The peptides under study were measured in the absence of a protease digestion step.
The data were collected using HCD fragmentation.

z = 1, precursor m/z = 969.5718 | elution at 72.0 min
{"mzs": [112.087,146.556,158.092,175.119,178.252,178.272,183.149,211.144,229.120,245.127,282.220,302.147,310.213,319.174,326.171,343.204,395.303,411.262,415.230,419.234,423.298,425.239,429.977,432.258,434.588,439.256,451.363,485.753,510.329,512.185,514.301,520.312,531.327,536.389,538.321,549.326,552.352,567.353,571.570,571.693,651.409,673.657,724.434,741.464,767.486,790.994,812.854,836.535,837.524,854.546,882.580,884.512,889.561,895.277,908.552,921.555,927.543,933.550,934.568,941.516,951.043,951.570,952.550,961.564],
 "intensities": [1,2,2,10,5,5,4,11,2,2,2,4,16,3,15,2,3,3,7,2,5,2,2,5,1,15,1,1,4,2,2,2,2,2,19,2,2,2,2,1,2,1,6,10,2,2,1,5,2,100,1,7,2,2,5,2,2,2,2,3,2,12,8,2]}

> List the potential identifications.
{"DLPLVIGSR": "99%"}

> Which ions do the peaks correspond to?
112.087 Imm-R-NH3, 175.119 y(1), 183.149 int LP-CO, 211.144 int LP, 229.120 b(2), 310.213 int PLV, 319.174 y(3), 326.171 b(3), 411.262 a(4), 415.230 y(4)-NH3, 423.298 int LPLV, 432.258 y(4), 439.256 b(4), 510.329 a(5), 514.301 y(5)-NH3, 520.312 b(5)-H2O, 531.327 y(5), 538.321 b(5), 567.353 int PLVIGS, 651.409 b(6), 724.434 y(7)-NH3, 741.464 y(7), 836.535 y(8)-H2O, 837.524 y(8)-NH3, 854.546 y(8), 951.570 precursor-H2O, 952.550 precursor-NH3